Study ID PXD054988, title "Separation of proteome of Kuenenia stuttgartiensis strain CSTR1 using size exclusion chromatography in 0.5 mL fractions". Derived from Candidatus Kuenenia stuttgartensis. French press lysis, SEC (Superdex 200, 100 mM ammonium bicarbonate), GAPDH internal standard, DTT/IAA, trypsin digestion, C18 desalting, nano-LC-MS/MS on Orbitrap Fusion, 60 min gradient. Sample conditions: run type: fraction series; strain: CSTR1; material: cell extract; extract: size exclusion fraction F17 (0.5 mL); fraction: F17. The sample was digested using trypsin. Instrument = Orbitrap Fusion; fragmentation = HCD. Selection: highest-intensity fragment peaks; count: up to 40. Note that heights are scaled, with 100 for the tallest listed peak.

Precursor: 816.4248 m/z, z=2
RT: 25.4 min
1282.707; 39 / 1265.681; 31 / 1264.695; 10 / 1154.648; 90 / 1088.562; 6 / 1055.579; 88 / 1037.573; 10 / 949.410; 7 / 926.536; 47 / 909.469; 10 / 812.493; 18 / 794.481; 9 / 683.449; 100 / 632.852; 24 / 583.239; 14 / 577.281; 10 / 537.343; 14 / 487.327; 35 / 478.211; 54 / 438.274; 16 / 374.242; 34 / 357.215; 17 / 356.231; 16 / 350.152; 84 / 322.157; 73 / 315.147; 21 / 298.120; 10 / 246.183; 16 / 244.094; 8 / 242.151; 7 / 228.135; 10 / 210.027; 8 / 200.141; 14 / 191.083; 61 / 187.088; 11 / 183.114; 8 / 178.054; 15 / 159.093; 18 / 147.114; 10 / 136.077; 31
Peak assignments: 147.114 -> y1 +K, 246.183 -> y2 +V, 374.242 -> y3 +Q, 487.327 -> y4 +I, 683.449 -> y6 +PV, 812.493 -> y7 +E, 926.536 -> y8 +N, 1055.579 -> y9 +E, 1154.648 -> y10 +V, 1282.707 -> y11 +Q, 350.152 -> b2 +YW, 478.211 -> b3 +Q, 577.281 -> b4 +V, 949.410 -> b7 +ENE, 356.231 -> y3-H2O, 357.215 -> y3-NH3, 794.481 -> y7-H2O, 1037.573 -> y9-H2O, 1264.695 -> y11-H2O, 1265.681 -> y11-NH3, 632.852 -> y11-H2O++, 322.157 -> a2, 200.141 -> internal-QV-CO, 228.135 -> internal-QV, 242.151 -> internal-IQ, 244.094 -> internal-EN, 315.147 -> internal-WQ, 438.274 -> internal-PVIQ, 537.343 -> internal-PVIQV, 136.077 -> imm(Y), 159.093 -> imm(W)
Hits:
1) YWQVENEPVIQVK | almost certain, 99%
Mods: none
Molecular formula: C76H114N18O22
Monoisotopic mass: 1630.8355 Da
Precursor error: -0.3 ppm
Explained intensity: 87%
Bond coverage: 10 of 12
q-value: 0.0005
Neutral mass: 1630.835 Da